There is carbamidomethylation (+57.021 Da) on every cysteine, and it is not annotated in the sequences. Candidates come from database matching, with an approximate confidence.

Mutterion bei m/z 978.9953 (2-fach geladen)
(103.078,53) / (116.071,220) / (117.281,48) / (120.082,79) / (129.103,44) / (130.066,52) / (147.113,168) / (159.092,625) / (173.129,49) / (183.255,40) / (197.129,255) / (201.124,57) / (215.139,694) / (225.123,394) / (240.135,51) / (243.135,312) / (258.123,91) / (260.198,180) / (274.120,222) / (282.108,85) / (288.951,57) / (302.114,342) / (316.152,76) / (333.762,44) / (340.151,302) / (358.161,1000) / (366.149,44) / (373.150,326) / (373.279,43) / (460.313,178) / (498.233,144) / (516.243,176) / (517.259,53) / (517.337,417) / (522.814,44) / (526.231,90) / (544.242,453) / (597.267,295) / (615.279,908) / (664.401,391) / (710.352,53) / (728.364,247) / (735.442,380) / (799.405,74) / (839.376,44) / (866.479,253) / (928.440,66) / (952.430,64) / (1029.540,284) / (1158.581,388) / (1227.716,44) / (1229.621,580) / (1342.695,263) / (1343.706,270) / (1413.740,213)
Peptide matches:
1. (+42.01)-TVDWALAEYMAFGSLLK: 80%
Marked peaks: 358.16 = b3, 615.28 = b5, 215.14 = a2, 159.09 = Imm-W, 1229.62 = y11, 544.24 = b4, 517.34 = y5, 225.12 = b2-H2O, 664.40 = y6, 1158.58 = y10, 735.44 = y7, 302.11 = DW internal, 373.15 = DWA internal, 243.14 = b2, 340.15 = b3-H2O, 597.27 = b5-H2O, 1029.54 = y9, 1343.71 = y12 13C, 1342.70 = y12, 866.48 = y8, 728.36 = b6, 274.12 = DW-CO internal, 116.07 = a1, 1413.74 = y13, 260.20 = y2, 460.31 = y4, 516.24 = a4, 147.11 = y1, 258.12 = WA internal, 526.23 = b4-H2O, 120.08 = Imm-F, 799.41 = b7, 928.44 = b8, 201.12 = SL internal, 710.35 = b6-H2O, 173.13 = SL-CO internal, 129.10 = y1-H2O, 366.15 = YMA internal, 373.28 = y3

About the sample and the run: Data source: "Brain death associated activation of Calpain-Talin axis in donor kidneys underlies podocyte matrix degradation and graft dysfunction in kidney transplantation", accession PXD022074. Organism(s): Homo sapiens. Recorded for this sample: run type: fraction series; material: kidney cortex biopsy, pooled; fraction: gel slice 07. Protein digestion was performed with trypsin. Instrument of acquisition: Q Exactive HF.